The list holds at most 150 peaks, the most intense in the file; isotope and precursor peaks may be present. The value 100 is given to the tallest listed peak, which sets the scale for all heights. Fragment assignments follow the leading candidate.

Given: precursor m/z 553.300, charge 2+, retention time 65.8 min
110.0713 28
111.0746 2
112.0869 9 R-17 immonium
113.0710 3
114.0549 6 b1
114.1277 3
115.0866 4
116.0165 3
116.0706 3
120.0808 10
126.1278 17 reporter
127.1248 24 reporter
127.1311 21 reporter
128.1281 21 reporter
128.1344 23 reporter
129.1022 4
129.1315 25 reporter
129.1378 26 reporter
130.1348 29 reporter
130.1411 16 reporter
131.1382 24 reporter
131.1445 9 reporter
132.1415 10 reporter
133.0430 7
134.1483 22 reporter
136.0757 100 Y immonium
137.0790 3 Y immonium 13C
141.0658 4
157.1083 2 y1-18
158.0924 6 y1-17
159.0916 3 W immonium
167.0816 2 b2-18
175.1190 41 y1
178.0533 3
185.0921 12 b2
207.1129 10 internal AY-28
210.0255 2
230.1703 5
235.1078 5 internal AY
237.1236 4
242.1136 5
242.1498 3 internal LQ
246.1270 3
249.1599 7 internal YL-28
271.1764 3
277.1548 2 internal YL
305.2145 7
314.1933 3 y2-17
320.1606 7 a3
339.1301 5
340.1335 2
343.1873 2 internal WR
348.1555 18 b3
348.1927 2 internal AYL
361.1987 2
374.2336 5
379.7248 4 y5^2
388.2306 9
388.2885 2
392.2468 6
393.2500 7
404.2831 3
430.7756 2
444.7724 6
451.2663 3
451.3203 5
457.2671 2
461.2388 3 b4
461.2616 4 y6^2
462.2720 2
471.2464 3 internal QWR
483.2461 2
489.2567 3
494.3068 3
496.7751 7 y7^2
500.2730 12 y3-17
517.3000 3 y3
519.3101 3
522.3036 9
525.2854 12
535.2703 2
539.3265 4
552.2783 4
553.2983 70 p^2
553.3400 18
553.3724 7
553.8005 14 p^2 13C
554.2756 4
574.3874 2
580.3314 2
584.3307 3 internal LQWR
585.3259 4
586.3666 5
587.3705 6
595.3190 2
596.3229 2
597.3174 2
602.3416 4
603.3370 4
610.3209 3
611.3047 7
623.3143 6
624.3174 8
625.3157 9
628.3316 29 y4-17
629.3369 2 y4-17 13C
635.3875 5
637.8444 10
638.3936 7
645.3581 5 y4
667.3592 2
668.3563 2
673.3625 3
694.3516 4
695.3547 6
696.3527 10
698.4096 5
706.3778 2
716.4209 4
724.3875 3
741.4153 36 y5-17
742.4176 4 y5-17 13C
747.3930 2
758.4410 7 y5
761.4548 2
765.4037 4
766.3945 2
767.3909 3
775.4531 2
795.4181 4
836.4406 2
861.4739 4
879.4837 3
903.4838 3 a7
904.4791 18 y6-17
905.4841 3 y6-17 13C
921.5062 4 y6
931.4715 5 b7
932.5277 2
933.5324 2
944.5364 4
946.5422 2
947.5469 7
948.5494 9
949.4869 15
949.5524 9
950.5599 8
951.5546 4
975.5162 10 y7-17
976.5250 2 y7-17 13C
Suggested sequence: (ac)-AAYLQWRR
Match probability: 99%
Modified residues: acetylation on the N-terminus | Elemental formula: C51H76N16O12 | Intensity explained: 62% | Bond coverage: 6 of 7 | Protein: Vacuolar protein sorting-associated protein 11 homolog (Vps11, Q91W86) | Residues: 2-9 | Organism: Mus musculus | Residues whose order the peaks leave open: W6-R7

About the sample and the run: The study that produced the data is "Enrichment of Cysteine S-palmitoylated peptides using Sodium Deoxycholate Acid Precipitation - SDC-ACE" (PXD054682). Organisms in this study: Acyrthosiphon pisum and Mus musculus. Experimental condition: material: tissue membrane protein fraction (pooled TMT mix of six tissues); tmt channels: kidney, heart, brain, liver, brown adipose tissue, white adipose tissue (2 replicates each), tissue mixture; extract: SDC-ACE enriched de-palmitoylated peptides; method: TMTpro labelling, high pH RP fractionation, Orbitrap Exploris 480, HCD; fraction: high pH fraction 05. The peptides come from proteins digested with trypsin. Tandem mass spectra were obtained by HCD.